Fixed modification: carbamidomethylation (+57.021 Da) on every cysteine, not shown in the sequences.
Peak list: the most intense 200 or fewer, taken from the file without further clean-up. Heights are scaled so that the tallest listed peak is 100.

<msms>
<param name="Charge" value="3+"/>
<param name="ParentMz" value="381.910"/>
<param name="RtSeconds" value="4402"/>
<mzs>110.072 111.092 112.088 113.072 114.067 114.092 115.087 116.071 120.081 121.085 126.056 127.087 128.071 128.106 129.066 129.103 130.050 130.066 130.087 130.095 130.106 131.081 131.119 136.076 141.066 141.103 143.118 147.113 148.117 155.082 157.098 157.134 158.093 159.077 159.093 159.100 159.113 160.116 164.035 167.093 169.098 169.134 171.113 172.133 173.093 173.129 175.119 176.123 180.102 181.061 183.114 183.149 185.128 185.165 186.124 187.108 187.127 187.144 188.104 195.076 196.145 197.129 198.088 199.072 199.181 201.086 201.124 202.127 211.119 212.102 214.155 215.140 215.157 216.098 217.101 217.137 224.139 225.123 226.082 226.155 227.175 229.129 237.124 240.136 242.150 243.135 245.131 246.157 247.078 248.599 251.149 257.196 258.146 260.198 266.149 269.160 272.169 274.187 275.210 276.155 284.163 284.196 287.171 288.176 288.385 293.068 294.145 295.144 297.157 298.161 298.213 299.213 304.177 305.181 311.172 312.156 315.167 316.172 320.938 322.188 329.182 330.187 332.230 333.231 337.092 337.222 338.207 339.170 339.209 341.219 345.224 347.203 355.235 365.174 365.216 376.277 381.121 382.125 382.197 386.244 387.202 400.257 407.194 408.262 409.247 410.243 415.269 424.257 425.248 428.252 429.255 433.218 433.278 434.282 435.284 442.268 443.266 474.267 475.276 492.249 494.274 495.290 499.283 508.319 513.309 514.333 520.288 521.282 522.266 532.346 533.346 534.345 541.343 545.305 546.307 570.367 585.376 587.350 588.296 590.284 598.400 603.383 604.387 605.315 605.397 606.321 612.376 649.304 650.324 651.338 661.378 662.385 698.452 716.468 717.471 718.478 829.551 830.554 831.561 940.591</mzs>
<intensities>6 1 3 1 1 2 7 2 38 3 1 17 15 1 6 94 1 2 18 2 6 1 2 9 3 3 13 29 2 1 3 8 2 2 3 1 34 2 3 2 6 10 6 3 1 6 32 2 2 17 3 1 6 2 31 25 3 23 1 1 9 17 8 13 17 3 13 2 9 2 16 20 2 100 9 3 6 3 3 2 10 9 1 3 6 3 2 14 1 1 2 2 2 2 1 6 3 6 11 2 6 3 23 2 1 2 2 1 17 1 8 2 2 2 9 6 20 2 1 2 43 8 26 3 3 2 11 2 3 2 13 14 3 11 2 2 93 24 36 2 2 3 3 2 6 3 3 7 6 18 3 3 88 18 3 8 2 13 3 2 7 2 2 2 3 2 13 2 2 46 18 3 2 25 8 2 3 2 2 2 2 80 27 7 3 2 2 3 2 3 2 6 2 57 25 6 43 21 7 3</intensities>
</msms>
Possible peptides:
* VSQLLAVTGKK | 0.99
Elemental formula: C51H94N14O15; Backbone bonds with an ion: 9 of 10; Organism: Homo sapiens; Observed mass: 1142.708 Da; Order taken from the database: V1-S2
Peak annotations: {"129.103": "y1-H2O", "130.087": "y1-NH3", "147.113": "y1", "148.117": "y1 13C", "159.113": "a2", "160.116": "a2 13C", "169.098": "b2-H2O", "187.108": "b2", "240.136": "int(VTG-H2O)", "257.196": "y2-H2O", "258.146": "int(VTG)", "275.210": "y2", "284.196": "int(LAV)", "287.171": "a3", "288.176": "a3 13C", "297.157": "b3-H2O", "298.161": "b3-H2O 13C", "298.213": "int(LLA)", "299.213": "int(LLA) 13C", "311.172": "int(SQL-H2O)", "315.167": "b3", "316.172": "b3 13C", "329.182": "int(SQL)", "330.187": "int(SQL) 13C", "332.230": "y3", "333.231": "y3 13C", "355.235": "int(QLL)", "386.244": "int(VTGK)", "400.257": "a4", "410.243": "b4-H2O", "415.269": "y4-H2O", "428.252": "b4", "429.255": "b4 13C", "433.278": "y4", "434.282": "y4 13C", "435.284": "y4 13C2", "442.268": "int(SQLL)", "514.333": "y5-H2O", "532.346": "y5", "533.346": "y5 13C", "534.345": "y5 13C2", "585.376": "y6-H2O", "603.383": "y6", "604.387": "y6 13C", "612.376": "b6", "698.452": "y7-H2O", "716.468": "y7", "717.471": "y7 13C", "718.478": "y7 13C2", "829.551": "y8", "830.554": "y8 13C", "831.561": "y8 13C2", "940.591": "y9-NH3"}

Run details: The material is from Homo sapiens. Protease: trypsin. How were the ions fragmented? By HCD.